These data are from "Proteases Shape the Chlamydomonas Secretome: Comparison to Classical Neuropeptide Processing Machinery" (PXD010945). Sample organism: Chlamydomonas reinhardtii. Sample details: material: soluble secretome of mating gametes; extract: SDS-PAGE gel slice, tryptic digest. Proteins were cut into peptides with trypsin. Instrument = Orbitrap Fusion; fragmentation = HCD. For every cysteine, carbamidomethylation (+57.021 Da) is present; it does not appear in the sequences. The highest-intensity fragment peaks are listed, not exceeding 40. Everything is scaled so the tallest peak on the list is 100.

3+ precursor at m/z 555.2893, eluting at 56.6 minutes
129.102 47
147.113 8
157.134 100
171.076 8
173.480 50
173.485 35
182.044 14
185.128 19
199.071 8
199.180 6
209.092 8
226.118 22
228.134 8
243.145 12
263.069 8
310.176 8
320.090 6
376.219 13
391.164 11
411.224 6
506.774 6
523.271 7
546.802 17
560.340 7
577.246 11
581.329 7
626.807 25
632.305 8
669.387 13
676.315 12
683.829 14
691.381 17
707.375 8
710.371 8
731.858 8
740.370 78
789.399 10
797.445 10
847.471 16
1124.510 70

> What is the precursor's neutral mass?
Subtract 1.00728 from the m/z and multiply the result by 3: 1662.846 Da.

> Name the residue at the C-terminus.
Residue: lysine (K).

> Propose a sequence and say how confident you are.
- AILNKPDSDEGLTYK [confident, 99%]

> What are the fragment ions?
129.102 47 y1-H2O
147.113 8 y1
157.134 100 a2
171.076 8 unknown
173.480 50 unknown
173.485 35 unknown
182.044 14 unknown
185.128 19 b2
199.071 8 unknown
199.180 6 unknown
209.092 8 unknown
226.118 22 unknown
228.134 8 int. LN
243.145 12 int. NK
263.069 8 unknown
310.176 8 y2
320.090 6 unknown
376.219 13 unknown
391.164 11 unknown
411.224 6 y3
506.774 6 unknown
523.271 7 unknown
546.802 17 unknown
560.340 7 unknown
577.246 11 unknown
581.329 7 y5
626.807 25 y11++
632.305 8 unknown
669.387 13 unknown
676.315 12 unknown
683.829 14 y12++
691.381 17 unknown
707.375 8 unknown
710.371 8 y6
731.858 8 y13-NH3++
740.370 78 y13++
789.399 10 unknown
797.445 10 unknown
847.471 16 unknown
1124.510 70 y10